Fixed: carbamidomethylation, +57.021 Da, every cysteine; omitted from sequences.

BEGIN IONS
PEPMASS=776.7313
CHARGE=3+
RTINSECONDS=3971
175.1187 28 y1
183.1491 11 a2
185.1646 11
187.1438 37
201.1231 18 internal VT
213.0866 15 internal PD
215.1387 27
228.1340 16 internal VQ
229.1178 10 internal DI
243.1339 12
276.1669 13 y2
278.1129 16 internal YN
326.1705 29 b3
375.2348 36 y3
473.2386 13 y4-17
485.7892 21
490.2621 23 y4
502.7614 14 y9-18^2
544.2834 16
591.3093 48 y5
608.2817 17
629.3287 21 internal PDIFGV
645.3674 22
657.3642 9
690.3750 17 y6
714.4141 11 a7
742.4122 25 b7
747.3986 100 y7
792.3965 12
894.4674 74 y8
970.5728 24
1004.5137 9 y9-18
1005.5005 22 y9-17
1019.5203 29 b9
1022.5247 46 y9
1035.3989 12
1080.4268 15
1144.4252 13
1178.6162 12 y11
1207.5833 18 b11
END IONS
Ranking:
  IPDIFGVYNMGVQFGVTDVTR (98%)
Modified residues: none
Monoisotopic mass: 2327.1620 Da
Error: +4.3 ppm
Explained intensity: 73%
Backbone bonds with an ion: 14 of 20
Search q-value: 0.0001
Organism: Roseburia intestinalis

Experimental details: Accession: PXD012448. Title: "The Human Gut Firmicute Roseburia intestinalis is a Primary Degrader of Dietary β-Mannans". Sample species: Roseburia intestinalis L1-82. Recorded for this sample: strain: L1-82; genome: PRJNA30005; medium: YCFA with 0.5% glucose; time: mid-exponential phase. Enzymatic digestion was performed using trypsin. Peptides were fragmented with HCD and the spectra were recorded on Q Exactive.